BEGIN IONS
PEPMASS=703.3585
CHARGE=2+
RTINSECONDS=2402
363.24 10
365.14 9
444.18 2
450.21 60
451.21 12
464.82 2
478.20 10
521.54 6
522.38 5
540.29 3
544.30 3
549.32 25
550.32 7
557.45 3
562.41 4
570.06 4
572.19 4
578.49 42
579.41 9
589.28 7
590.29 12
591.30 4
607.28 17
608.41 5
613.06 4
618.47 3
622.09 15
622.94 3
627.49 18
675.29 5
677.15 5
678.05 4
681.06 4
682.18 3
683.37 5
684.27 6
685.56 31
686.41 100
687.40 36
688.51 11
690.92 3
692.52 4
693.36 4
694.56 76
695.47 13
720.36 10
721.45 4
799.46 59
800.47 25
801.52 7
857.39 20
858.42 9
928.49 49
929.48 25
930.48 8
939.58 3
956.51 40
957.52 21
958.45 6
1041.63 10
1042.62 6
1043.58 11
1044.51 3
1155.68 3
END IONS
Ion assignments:
y6 686.41
prec-H2O(2+) 694.56
y4 450.21
y7 799.46
y8 928.49
y10(2+) 578.49
b8 956.51
y6+i 687.40
y8+i 929.48
y5 549.32
y7+i 800.47
b8+i 957.52
b7 857.39
b5 607.28
y11(2+) 622.09
b5-NH3 590.29
y4+i 451.21
b9 1043.58
b4 478.20
b6 720.36
y3 363.24
y9 1041.63
b7+i 858.42
b3 365.14
b5-H2O 589.28
y5+i 550.32
y9+i 1042.62
b5+i 608.41
b5-NH3+i 591.30
b6+i 721.45
b9+i 1044.51
y10 1155.68
y8(2+) 464.82
Proposed peptides:
1. YSNLEIHVSSTR, probability 0.99
Molecular formula: C60H96N18O21 | Matched intensity: 79% | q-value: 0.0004 | Protein's organism: Streptococcus agalactiae | Precursor neutral mass: 1404.702 Da | Order taken from the database: S10-R12

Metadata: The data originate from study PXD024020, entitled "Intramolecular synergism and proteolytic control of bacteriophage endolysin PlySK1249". The study covers Streptococcus agalactiae FSL S3-026 and Streptococcus dysgalactiae subsp. equisimilis SK1249. Proteins were cut into peptides with trypsin. Expect fragment mass errors of up to 0.5 m/z.